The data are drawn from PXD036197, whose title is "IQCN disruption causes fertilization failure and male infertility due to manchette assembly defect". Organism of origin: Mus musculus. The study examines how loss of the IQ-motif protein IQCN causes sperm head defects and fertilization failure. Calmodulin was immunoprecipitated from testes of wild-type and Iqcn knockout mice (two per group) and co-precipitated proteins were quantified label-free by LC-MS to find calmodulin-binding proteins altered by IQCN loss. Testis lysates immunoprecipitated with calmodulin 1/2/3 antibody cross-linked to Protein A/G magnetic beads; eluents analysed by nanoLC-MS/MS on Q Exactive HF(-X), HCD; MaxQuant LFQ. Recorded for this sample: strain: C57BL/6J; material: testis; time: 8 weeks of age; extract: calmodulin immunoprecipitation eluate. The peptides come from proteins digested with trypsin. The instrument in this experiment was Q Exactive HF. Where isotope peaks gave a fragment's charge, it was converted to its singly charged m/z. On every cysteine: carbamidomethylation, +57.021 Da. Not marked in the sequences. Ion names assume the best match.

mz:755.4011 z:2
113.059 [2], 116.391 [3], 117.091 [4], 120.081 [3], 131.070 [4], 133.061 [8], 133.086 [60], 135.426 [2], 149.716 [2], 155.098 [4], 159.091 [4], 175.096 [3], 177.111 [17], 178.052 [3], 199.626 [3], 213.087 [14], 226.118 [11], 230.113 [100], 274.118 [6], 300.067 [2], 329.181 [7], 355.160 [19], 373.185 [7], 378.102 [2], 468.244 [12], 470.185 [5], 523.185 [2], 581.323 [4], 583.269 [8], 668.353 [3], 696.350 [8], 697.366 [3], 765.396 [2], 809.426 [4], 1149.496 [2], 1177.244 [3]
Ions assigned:
133.06  y1
230.11  y2
329.18  y3
583.27  b5
696.35  b6
213.09  y2-NH3
226.12  PQ internal
274.12  SW internal
355.16  PQE internal
373.19  SWV internal
468.24  PQEL internal
470.19  DPQE internal
581.32  PQELL internal
159.09  immonium W
Proposed peptide: LDPQELLSWVVPN (prob. 99%)
Modifications: none
Molecular formula: C70H108N16O21
Calculated mass: 1508.7875 Da
Mass error: +0.1 ppm
Intensity explained: 61%
Protein match: Reticulocalbin-2 (Rcn2, Q8BP92)
Residues: 250-262